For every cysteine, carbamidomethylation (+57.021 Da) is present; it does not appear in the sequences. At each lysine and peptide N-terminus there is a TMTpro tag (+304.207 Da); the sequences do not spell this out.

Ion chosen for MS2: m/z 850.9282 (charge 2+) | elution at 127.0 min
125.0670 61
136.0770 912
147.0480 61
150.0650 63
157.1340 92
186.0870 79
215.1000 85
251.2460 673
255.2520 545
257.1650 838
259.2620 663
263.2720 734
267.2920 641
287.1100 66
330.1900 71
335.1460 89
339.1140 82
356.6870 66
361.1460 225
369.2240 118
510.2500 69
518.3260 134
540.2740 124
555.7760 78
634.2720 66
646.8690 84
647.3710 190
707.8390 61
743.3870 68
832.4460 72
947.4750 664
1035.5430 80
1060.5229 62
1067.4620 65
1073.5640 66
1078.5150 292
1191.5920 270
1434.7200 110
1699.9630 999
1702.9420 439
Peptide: NVEGQDMLYQSL 0.99
Precursor error: +0.4 ppm
Intensity explained: 26%
Backbone bonds with an ion: 6 of 11
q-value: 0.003
Neutral mass: 1699.842 Da
Termini: one end was not made by the enzyme
Order not shown by the fragments: N1-V2, G4-Q5, Y9-L12
Assigned peaks:
m/z 136.08: immonium Y
m/z 510.25: y4
m/z 518.33: b2
m/z 647.37: b3
m/z 832.45: b5
m/z 947.48: b6
m/z 1078.52: b7
m/z 1191.59: b8

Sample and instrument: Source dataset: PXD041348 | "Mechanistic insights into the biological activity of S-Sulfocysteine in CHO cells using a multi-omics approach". Species sampled: Cricetulus griseus. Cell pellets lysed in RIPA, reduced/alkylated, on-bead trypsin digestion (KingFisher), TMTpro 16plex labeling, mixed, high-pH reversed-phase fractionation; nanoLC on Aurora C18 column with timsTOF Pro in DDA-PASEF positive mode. Sample conditions: run type: fraction series; strain: CHO-K1 GS; material: cells; extract: tryptic peptides, high pH reversed-phase fraction; fraction: fraction 2. The peptides result from digestion with trypsin. Instrument used: timsTOF Pro.